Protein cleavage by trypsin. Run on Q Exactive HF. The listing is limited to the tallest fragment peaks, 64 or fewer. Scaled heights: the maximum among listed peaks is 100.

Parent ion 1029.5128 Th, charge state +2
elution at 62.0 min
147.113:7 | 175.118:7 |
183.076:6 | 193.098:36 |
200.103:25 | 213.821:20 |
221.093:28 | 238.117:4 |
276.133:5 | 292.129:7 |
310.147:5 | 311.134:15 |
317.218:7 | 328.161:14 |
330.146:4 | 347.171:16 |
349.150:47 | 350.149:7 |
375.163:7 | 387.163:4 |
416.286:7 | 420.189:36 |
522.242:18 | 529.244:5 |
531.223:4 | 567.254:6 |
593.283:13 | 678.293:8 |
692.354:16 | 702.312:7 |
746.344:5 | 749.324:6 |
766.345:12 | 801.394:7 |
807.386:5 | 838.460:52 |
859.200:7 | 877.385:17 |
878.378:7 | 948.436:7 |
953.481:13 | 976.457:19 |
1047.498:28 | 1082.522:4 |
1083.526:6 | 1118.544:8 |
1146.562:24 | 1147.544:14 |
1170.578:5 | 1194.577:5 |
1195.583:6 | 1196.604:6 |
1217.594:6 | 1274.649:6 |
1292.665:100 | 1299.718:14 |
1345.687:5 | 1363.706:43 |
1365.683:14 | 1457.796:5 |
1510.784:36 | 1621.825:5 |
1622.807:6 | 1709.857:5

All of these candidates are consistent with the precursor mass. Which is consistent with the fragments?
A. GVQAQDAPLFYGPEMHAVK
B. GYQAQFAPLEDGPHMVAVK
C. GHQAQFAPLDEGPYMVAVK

B, namely GYQAQFAPLEDGPHMVAVK. Ion matches (b and y): 2 for A, 14 for B and 5 for C.

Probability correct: 99%
Peaks accounted for: 147.113 y1 | 193.098 a2 | 200.103 int QA | 221.093 b2 | 276.133 int QF | 292.129 int YQ | 317.218 y3 | 328.161 int QAQ | 347.171 int AQF | 349.150 b3 | 416.286 y4 | 420.189 b4 | 531.223 b5-17 | 678.293 b6-17 | 749.324 b7-17 | 766.345 b7 | 838.460 y8 | 953.481 y9 | 1082.522 y10 | 1083.526 y10 iso1 | 1274.649 y12-18 | 1292.665 y12 | 1345.687 y13-18 | 1363.706 y13 | 1510.784 y14 | 1621.825 y15-17 | 1709.857 y16